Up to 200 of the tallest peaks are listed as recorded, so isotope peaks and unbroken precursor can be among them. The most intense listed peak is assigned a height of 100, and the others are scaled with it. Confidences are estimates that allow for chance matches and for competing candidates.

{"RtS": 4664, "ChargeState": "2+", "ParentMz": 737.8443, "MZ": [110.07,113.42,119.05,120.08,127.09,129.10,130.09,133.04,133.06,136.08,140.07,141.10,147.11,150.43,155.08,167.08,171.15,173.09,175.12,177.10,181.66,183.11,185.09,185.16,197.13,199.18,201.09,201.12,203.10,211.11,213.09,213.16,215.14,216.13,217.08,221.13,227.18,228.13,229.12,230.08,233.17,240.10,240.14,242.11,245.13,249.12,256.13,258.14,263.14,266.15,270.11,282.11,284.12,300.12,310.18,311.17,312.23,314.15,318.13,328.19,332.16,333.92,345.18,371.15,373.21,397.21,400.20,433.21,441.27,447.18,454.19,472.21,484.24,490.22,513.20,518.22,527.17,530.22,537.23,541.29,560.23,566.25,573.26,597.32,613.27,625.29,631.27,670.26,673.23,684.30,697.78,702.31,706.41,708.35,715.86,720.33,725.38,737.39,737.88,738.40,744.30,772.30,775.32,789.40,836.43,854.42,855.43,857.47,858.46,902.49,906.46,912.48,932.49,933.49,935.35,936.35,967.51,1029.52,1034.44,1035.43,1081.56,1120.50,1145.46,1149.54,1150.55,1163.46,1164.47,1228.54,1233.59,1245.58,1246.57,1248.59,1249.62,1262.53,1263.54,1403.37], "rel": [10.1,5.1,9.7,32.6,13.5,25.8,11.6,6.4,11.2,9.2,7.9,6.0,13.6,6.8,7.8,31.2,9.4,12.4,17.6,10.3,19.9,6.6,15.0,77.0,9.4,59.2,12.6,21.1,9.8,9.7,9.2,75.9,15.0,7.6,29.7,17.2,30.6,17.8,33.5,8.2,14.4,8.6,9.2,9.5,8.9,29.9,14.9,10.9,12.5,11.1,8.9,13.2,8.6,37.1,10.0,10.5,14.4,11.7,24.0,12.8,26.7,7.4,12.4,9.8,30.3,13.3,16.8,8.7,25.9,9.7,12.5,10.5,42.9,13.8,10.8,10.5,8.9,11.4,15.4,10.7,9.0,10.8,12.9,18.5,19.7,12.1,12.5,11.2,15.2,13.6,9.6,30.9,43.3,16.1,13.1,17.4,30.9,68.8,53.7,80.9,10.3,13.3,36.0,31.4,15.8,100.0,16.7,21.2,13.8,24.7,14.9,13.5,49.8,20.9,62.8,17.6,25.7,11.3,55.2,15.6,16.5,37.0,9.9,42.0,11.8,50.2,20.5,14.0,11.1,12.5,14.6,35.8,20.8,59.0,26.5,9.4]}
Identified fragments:
- y2, 263.14
- y3, 400.20
- y4, 560.23
- y6, 775.32
- y7, 935.35
- y9, 1163.46
- y10, 1262.53
- b2, 213.16
- b3, 312.23
- b4, 441.27
- y2-18, 245.13
- y9-18, 1145.46
- a2, 185.16
- internal-VVE-18, 310.18
- internal-VVE, 328.19
- immonium H, 110.07
- immonium F, 120.08
- immonium C(cam), 133.04
- y7 13C, 936.35
- y10 13C, 1263.54
Peptide matches:
1. IVVEVC[Carbamidomethyl]SQC[Carbamidomethyl]HPF (0.99)
Modified residues: carbamidomethylation on C6 and carbamidomethylation on C9 | Calculated mass: 1473.6745 Da | Precursor mass error: -0.3 ppm | Share of listed intensity explained: 21% | Backbone bonds with an ion: 8 of 11 | Cleavage: one end was not made by the enzyme | Order not shown by the fragments: I1-V2, S7-Q8, P11-F12

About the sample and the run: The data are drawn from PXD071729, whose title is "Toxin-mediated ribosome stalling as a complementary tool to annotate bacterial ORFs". This one is from Mycobacterium tuberculosis H37Rv. Enzymatic digestion was performed using trypsin. These spectra were measured on Orbitrap Eclipse.